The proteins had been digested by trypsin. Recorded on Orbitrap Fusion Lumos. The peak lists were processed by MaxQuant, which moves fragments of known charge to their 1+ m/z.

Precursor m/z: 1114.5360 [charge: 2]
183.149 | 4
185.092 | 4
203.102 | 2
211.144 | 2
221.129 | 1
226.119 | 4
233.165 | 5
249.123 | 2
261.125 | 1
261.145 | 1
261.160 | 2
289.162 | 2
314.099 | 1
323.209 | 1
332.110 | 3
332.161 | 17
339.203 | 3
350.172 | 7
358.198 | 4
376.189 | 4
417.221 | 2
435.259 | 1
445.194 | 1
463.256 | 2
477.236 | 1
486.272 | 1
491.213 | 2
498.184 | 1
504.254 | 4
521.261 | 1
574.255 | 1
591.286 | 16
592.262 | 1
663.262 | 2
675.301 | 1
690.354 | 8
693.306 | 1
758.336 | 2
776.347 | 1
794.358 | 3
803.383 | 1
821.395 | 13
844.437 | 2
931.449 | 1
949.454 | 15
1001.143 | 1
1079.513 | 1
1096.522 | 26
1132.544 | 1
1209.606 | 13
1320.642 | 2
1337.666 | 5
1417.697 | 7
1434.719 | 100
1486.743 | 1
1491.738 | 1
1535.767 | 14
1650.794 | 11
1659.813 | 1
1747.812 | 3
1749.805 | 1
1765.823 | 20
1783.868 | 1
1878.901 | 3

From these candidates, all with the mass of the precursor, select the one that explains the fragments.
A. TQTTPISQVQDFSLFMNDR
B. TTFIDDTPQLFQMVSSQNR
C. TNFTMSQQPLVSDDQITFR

Answer B: TTFIDDTPQLFQMVSSQNR. Matched b and y fragment ions: 1 for A, 21 for B and 0 for C.

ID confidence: almost certain, 99%
Fragment ions:
  185.092 b2-H2O
  203.102 b2
  221.129 internal TF-CO
  226.119 internal PQ
  233.165 internal FI-CO
  249.123 internal TF
  261.160 internal FI
  289.162 y2
  314.099 internal DDT-H2O
  332.110 internal DDT
  332.161 b3-H2O
  339.203 internal PQL
  350.172 b3
  376.189 internal FID
  417.221 y3
  435.259 a4
  445.194 internal IDDT
  463.256 b4
  477.236 internal TFID
  486.272 internal PQLF
  491.213 internal FIDD
  504.254 y4
  574.255 y5-NH3
  591.286 y5
  675.301 b6-H2O
  690.354 y6
  693.306 b6
  776.347 b7-H2O
  794.358 b7
  803.383 y7-H2O
  821.395 y7
  931.449 y8-H2O
  949.454 y8
  1096.522 y9
  1132.544 b10
  1209.606 y10
  1320.642 y11-NH3
  1337.666 y11
  1417.697 y12-NH3
  1434.719 y12
  1535.767 y13
  1650.794 y14
  1747.812 y15-H2O
  1765.823 y15
  1878.901 y16